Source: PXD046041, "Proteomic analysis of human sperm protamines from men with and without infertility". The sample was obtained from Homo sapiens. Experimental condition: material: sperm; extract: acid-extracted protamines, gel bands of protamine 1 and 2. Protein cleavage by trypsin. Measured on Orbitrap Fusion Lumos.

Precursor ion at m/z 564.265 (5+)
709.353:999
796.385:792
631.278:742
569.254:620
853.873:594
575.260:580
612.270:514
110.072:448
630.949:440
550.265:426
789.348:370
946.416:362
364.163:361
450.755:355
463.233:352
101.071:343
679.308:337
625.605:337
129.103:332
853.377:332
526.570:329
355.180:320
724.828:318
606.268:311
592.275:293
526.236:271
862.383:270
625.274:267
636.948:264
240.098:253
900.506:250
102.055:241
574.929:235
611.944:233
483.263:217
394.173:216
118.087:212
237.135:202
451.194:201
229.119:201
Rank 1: QQLHGQEQGHHGQEEQGLSPEHVEV
Conf.: strong
Molecular formula: C117H177N39O43 | Protein: Protamine-2 (PRM2, P04554) | Protein positions: 19-43 | Protein's organism: Homo sapiens | Observed mass: 2816.289 Da | Specificity: one end was not made by the enzyme | Order taken from the database: Q1-E15, Q16-G17, P20-E24
Ions assigned: 118.087 is y_1 +V, 709.353 is y_6, 355.180 is y_6²⁺, 796.385 is y_7 +S, 862.383 is b_15²⁺, 575.260 is b_15³⁺, 636.948 is b_17³⁺ +QG, 229.119 is y_2-H2O, 240.098 is b_2-NH3, 724.828 is b_13-NH3²⁺, 789.348 is b_14-NH3²⁺, 853.377 is b_15-H2O²⁺, 853.873 is b_15-NH3²⁺, 946.416 is b_17-NH3²⁺, 101.071 is a_1, 237.135 is internal HV, 364.163 is internal PEH, 451.194 is internal SPEH, 463.233 is internal PEHV, 592.275 is internal PEHVE, 102.055 is imm(E), 110.072 is imm(H)